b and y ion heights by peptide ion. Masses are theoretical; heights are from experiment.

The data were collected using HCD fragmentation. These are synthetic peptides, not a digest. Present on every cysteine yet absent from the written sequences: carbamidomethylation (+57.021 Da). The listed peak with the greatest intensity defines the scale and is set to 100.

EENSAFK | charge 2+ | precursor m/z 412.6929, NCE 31
147.113|78.6% (y_1)
259.092|4.6% (b_2)
294.181|100.0% (y_2)
365.218|37.2% (y_3)
452.250|49.5% (y_4)
566.293|65.2% (y_5)
695.336|11.3% (y_6)

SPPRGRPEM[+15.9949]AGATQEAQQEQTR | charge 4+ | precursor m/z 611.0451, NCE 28
276.167|14.8% (y_2)
404.225|20.4% (y_3)
442.219|14.6% (b_13 3+)
527.919|24.9% (b_15 3+)
533.268|43.3% (y_4)
612.301|49.1% (b_12 2+)
661.326|68.1% (y_5)
662.825|62.0% (b_13 2+)
726.854|80.3% (b_14 2+)
782.855|18.7% (y_14 2+)
789.385|57.6% (y_6)
791.376|100.0% (b_15 2+)
826.894|44.0% (b_16 2+)
860.422|20.4% (y_7)
890.923|19.8% (b_17 2+)

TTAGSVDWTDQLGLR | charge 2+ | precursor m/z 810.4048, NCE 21
175.119|15.2% (y_1)
203.103|17.9% (b_2)
274.140|4.7% (b_3)
288.203|8.2% (y_2)
331.161|11.6% (b_4)
345.224|42.1% (y_3)
418.193|12.8% (b_5)
458.309|16.1% (y_4)
517.262|25.5% (b_6)
586.367|9.4% (y_5)
632.289|25.9% (b_7)
645.328|3.4% (y_11 2+)
673.839|11.2% (y_12 2+)
701.394|33.0% (y_6)
709.357|60.3% (y_13 2+)
759.881|16.9% (y_14 2+)
802.442|80.8% (y_7)
818.368|10.4% (b_8)
919.416|6.9% (b_9)
988.521|41.7% (y_8)
1034.443|6.5% (b_10)
1103.548|100.0% (y_9)
1162.501|5.5% (b_11)
1202.616|31.9% (y_10)
1275.585|10.8% (b_12)
1289.648|15.4% (y_11)
1332.607|2.7% (b_13)
1346.670|23.1% (y_12)
1417.707|15.1% (y_13)
1445.691|7.5% (b_14)

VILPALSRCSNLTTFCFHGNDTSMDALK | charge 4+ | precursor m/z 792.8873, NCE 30
147.113|24.0% (y_1)
213.160|100.0% (b_2)
260.197|12.3% (y_2)
326.244|9.2% (b_3)
331.234|12.3% (y_3)
446.261|2.9% (y_4)
594.769|11.4% (y_11 2+)
653.298|2.5% (y_17 3+)
748.319|4.5% (y_13 2+)
765.381|10.9% (y_7)
821.853|8.5% (y_14 2+)
854.711|4.8% (y_22 3+)
872.377|9.8% (y_15 2+)
892.405|12.9% (y_23 3+)
916.084|14.6% (y_24 3+)
922.901|13.5% (y_16 2+)
948.435|87.9% (y_25 3+)
986.130|19.2% (y_26 3+)
994.451|4.5% (y_9)
1051.472|24.9% (y_10)
1059.535|4.5% (b_18 2+)
1188.531|11.2% (y_11)
1335.600|5.1% (y_12)

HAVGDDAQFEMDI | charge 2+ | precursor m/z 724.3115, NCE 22
132.102|5.9% (y_1)
247.129|48.7% (y_2)
378.169|38.1% (y_3)
397.675|12.0% (b_8 2+)
471.209|25.6% (b_9 2+)
507.212|12.6% (y_4)
535.731|73.7% (b_10 2+)
601.251|17.6% (b_11 2+)
654.280|14.3% (y_5)
658.764|15.9% (b_12 2+)
666.284|17.5% (b_7)
794.343|100.0% (b_8)
941.411|56.8% (b_9)
1070.454|90.5% (b_10)
1201.494|47.9% (b_11)
1316.521|26.1% (b_12)

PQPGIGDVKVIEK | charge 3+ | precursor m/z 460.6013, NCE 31
147.113|22.5% (y_1)
226.119|53.1% (b_2)
276.155|10.3% (y_2)
308.705|2.6% (y_5 2+)
358.239|17.1% (y_6 2+)
380.193|3.5% (b_4)
389.239|8.2% (y_3)
444.263|6.3% (y_8 2+)
488.308|16.2% (y_4)
493.277|3.4% (b_5)
500.806|5.9% (y_9 2+)
529.316|11.8% (y_10 2+)
550.298|2.4% (b_6)
577.843|100.0% (y_11 2+)
616.403|12.3% (y_5)
665.325|5.8% (b_7)
715.471|5.7% (y_6)
830.498|3.4% (y_7)
887.520|18.2% (y_8)
1000.604|3.5% (y_9)
1057.625|9.5% (y_10)

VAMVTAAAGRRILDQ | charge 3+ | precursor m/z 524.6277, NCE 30
147.076|7.5% (y_1)
171.113|19.3% (b_2)
262.103|0.4% (y_2)
302.153|5.3% (b_3)
401.222|0.4% (b_4)
464.770|0.5% (y_8 2+)
488.271|1.5% (y_4)
500.288|2.2% (y_9 2+)
502.269|1.1% (b_5)
535.807|5.3% (y_10 2+)
586.331|41.5% (y_11 2+)
635.865|43.5% (y_12 2+)
701.385|100.0% (y_13 2+)
713.403|2.4% (b_14 2+)
736.904|59.8% (y_14 2+)

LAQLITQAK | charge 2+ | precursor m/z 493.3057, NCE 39
147.113|15.4% (y_1)
185.128|38.6% (b_2)
218.150|42.7% (y_2)
280.674|2.8% (y_5 2+)
313.187|47.2% (b_3)
346.208|23.7% (y_3)
426.271|6.2% (b_4)
447.256|100.0% (y_4)
560.340|46.8% (y_5)
673.424|32.2% (y_6)
801.483|7.0% (y_7)
872.520|8.1% (y_8)

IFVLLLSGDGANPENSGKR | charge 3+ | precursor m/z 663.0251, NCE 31
175.119|21.7% (y_1)
261.160|100.0% (b_2)
360.228|71.1% (b_3)
360.235|71.1% (y_3)
394.206|12.7% (y_7 2+)
447.267|5.8% (y_4)
451.228|18.6% (y_8 2+)
473.312|29.2% (b_4)
515.257|14.9% (y_10 2+)
561.310|9.1% (y_5)
572.771|4.8% (y_11 2+)
586.396|11.1% (b_5)
601.281|32.6% (y_12 2+)
644.797|65.8% (y_13 2+)
690.353|3.9% (y_6)
699.480|3.8% (b_6)
701.339|80.8% (y_14 2+)
757.882|51.0% (y_15 2+)
787.406|66.5% (y_7)
814.424|47.3% (y_16 2+)
863.958|44.2% (y_17 2+)
901.449|22.4% (y_8)
937.492|14.3% (y_18 2+)
1029.507|13.5% (y_10)
1201.556|11.0% (y_12)
1288.588|15.3% (y_13)
1401.672|5.7% (y_14)

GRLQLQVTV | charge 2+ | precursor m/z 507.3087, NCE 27
118.086|29.6% (y_1)
219.134|79.1% (y_2)
284.682|8.4% (b_5 2+)
318.202|7.7% (y_3)
348.711|21.1% (b_6 2+)
398.245|17.9% (b_7 2+)
448.769|52.7% (b_8 2+)
455.272|10.2% (b_4)
568.357|17.0% (b_5)
696.415|58.3% (b_6)
795.484|100.0% (b_7)
800.488|19.1% (y_7)
896.531|22.3% (b_8)

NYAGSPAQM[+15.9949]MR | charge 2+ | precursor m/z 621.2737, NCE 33
175.119|12.8% (y_1)
278.114|100.0% (b_2)
349.151|63.7% (b_3)
375.175|35.4% (y_6 2+)
406.172|5.6% (b_4)
418.691|6.2% (y_7 2+)
453.195|10.1% (y_3)
493.204|3.1% (b_5)
581.253|12.0% (y_4)
652.291|11.7% (y_5)
749.343|99.9% (y_6)
836.375|20.3% (y_7)
893.397|93.4% (y_8)
964.434|92.1% (y_9)

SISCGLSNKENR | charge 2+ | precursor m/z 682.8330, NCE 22
175.119|7.5% (y_1)
201.123|14.2% (b_2)
289.162|26.2% (y_2)
418.204|7.6% (y_3)
539.259|20.7% (y_9 2+)
582.775|100.0% (y_10 2+)
639.317|6.7% (y_11 2+)
660.342|14.0% (y_5)
747.374|19.1% (y_6)
917.480|14.6% (y_8)
1076.504|19.7% (b_10)
1077.511|18.2% (y_9)
1164.543|19.2% (y_10)

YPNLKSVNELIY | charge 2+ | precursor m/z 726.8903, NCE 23
182.081|8.4% (y_1)
261.123|1.9% (b_2)
295.165|26.8% (y_2)
375.166|1.5% (b_3)
408.249|1.3% (y_3)
458.748|1.1% (b_8 2+)
488.250|5.3% (b_4)
523.269|13.7% (b_9 2+)
537.292|0.9% (y_4)
579.811|100.0% (b_10 2+)
616.345|5.1% (b_5)
636.353|90.1% (b_11 2+)
645.359|4.7% (y_11 2+)
651.335|0.8% (y_5)
703.377|1.0% (b_6)
802.446|3.2% (b_7)
837.435|0.6% (y_7)
916.489|2.4% (b_8)
965.530|2.6% (y_8)
1045.531|9.5% (b_9)
1078.614|1.0% (y_9)
1158.615|51.6% (b_10)
1192.657|2.5% (y_10)
1271.699|5.2% (b_11)

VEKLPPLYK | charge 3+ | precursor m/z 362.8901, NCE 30
147.113|43.3% (y_1)
229.118|12.3% (b_2)
260.660|4.9% (y_4 2+)
284.179|6.5% (b_5 2+)
309.186|16.5% (y_5 2+)
310.176|100.0% (y_2)
332.705|3.6% (b_6 2+)
357.213|11.5% (b_3)
423.260|29.7% (y_3)
470.297|51.7% (b_4)
520.313|69.4% (y_4)
567.350|12.4% (b_5)
617.366|96.4% (y_5)
730.450|10.6% (y_6)